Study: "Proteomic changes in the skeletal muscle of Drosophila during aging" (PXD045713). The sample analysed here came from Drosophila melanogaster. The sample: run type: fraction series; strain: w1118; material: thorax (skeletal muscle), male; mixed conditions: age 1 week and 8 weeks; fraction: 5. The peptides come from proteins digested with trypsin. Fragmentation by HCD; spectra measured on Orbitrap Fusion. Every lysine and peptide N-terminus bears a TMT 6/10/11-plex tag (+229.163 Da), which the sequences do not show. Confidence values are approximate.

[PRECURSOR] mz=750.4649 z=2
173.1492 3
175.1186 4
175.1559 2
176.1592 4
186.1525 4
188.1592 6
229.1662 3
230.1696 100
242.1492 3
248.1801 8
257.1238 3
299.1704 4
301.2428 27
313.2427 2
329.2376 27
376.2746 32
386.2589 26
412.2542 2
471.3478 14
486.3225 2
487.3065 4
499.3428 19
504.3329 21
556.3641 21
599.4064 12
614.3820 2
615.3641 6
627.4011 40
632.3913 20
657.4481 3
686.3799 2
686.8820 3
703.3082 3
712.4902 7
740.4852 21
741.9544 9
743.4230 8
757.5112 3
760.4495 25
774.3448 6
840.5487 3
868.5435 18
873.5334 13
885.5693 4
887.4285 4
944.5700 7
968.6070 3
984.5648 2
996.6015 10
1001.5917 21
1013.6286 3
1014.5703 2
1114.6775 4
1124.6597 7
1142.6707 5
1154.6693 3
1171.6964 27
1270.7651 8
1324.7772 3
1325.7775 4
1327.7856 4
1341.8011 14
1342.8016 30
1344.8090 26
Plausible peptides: {"VGLGAIQQQK": "very high"}
Formula: C61[13C]8H120N16[15N]2O18
Precursor error: -5.6 ppm
Matched intensity: 77%
Backbone bonds with an ion: 9 of 9
Stretches of unproven order: none
Marked peaks: whole tag (230.1696) | b5 (627.4011) | y1 (376.2746) | y9 (1171.6964) | a1 (301.2428) | b1 (329.2376) | b2 (386.2589) | y4 (760.4495) | y7 (1001.5917) | b6 (740.4852) | b4 (556.3641) | y2 (504.3329) | y3 (632.3913) | b3 (499.3428) | b7 (868.5435) | a3 (471.3478) | y5 (873.5334) | a5 (599.4064) | b8 (996.6015) | precursor-NH3^2+ (741.9544) | y4-NH3 (743.4230) | b9 (1124.6597) | a6 (712.4902) | y6 (944.5700) | y3-NH3 (615.3641) | y8 (1114.6775) | y2-NH3 (487.3065) | internal-GLGA (299.1704) | a7 (840.5487) | y9-NH3 (1154.6693) | internal-IQ (242.1492) | a8 (968.6070) | internal-QQ (257.1238) | y3-H2O (614.3820) | y7-NH3 (984.5648) | y2-H2O (486.3225)